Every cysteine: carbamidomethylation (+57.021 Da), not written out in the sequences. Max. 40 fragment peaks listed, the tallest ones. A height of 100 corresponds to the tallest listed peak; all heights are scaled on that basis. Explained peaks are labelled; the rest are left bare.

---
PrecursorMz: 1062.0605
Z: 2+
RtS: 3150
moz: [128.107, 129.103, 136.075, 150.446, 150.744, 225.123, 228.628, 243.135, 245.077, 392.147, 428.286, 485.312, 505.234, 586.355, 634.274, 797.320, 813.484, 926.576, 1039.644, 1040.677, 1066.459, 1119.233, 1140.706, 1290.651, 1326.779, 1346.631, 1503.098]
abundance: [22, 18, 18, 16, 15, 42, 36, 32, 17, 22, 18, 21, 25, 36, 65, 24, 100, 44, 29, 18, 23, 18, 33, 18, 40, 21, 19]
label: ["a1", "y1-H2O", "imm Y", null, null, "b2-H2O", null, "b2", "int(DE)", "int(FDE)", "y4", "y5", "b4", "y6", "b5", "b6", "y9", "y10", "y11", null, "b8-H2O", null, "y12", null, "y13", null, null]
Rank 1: [+42.0106]-ISFDEYWTLIGGITGPIAK (fairly high, 90%)
Molecular formula: C101H151N21O29
Calculated monoisotopic mass: 2122.0987 Da
Species: Homo sapiens
Observed mass: 2122.106 Da
Order not shown by the fragments: I1-S2, F3-D4, G11-I13, P16-K19

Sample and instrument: The sample material stems from Homo sapiens. Recorded for this sample: strain: A431; treatment: BH3-mimetic cocktail (ABT-737 plus S63845); dose: 2.5 µM ABT-737, 0.5 µM S63845. The proteins underwent trypsin digestion. Which instrument and fragmentation? Orbitrap Eclipse and HCD.